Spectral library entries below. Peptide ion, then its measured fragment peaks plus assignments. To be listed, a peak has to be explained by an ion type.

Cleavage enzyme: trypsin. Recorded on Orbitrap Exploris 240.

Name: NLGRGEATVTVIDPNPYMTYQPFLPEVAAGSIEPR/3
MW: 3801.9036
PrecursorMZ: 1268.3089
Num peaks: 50
212.103 13 PN internal
217.134 4 PF-CO internal
227.103 3 PE internal
233.128 7 PY-CO internal
245.129 12 PF internal
261.123 8 PY internal
272.172 20 y(2)
292.129 3 YQ internal
327.130 3 DPN internal
358.213 6 PFL internal
392.164 4 PYM internal
401.214 3 y(3)
441.255 3 b(4)
472.219 4 PNPY internal
491.259 5 b(10)-H2O²⁺
493.213 5 PYMT internal
563.299 6 y(11)²⁺
603.261 3 PNPYM internal
627.321 3 b(6)
658.353 7 y(6)
698.359 4 b(7)
704.307 4 PNPYMT internal
729.388 7 y(7)
741.902 3 y(14)²⁺
742.406 3 y(14)²⁺ isotope
784.330 7 PYMTYQ internal
796.926 4 y(15)-H2O²⁺
799.405 4 b(8)
800.425 12 y(8)
870.481 3 a(9)
890.950 3 b(17)-NH3²⁺
898.474 13 b(9)
981.507 3 b(10)-H2O
999.525 9 b(10)
1070.601 5 a(11)
1098.592 19 b(11)
1125.590 79 y(11)
1183.681 8 a(12)
1211.674 31 b(12)
1238.678 10 y(12)
1326.702 66 b(13)
1385.745 7 y(13)
1482.796 100 y(14)
1537.799 25 b(15)
1593.828 9 y(15)-NH3
1610.856 16 y(15)
1773.919 7 y(16)
1874.963 7 y(17)
1928.950 3 b(18)
2321.118 4 b(21)
P(correct): 99%

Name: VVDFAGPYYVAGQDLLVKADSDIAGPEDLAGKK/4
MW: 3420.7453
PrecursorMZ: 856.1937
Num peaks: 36
155.082 15 GP internal
171.149 100 a(2)
199.144 45 b(2)
233.129 28 PY-CO internal
235.108 29 DF-CO internal
261.124 19 PY internal
263.103 25 DF internal
314.171 69 b(3)
318.145 26 GPY internal
334.140 24 DFA internal
362.170 12 VDF internal
424.186 20 PYY internal
429.242 19 y(8)²⁺
433.208 27 VDFA internal
457.750 22 y(9)²⁺
481.209 14 GPYY internal
493.271 13 y(10)²⁺
516.350 18 y(5)
651.316 14 PYYVAG internal
807.920 20 y(16)²⁺
914.494 67 y(9)
970.539 12 y(19)²⁺
985.535 52 y(10)
1028.053 15 y(20)²⁺
1098.619 18 y(11)
1120.592 58 y(22)²⁺
1147.607 14 y(23)-NH3²⁺
1156.111 85 y(23)²⁺
1205.646 59 y(24)²⁺
1287.179 37 y(25)²⁺
1300.674 19 y(13)
1368.711 13 y(26)²⁺
1415.706 14 y(14)
1486.739 23 y(15)
1487.743 24 y(15) isotope
1614.826 16 y(16)
P(correct): 98%

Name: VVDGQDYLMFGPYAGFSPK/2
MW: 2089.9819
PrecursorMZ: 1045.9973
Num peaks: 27
171.149 36 a(2)
186.087 7 GQ internal
199.144 17 b(2)
226.155 9 y(2)-H2O
244.166 27 y(2)
277.154 7 YL internal
279.097 8 DY internal
301.114 26 DGQ internal
314.171 9 b(3)
331.198 27 y(3)
392.179 11 DYL internal
400.182 10 VDGQ internal
416.141 27 DGQD internal
478.266 7 y(4)
535.288 36 y(5)
596.268 7 b(6)-H2O
606.326 24 y(6)
614.277 7 b(6)
777.345 8 b(7)
848.424 13 y(8)-H2O
866.440 38 y(8)
923.462 100 y(9)
1070.529 77 y(10)
1201.569 79 y(11)
1314.654 45 y(12)
1477.713 22 y(13)
1592.750 21 y(14)
P(correct): 99%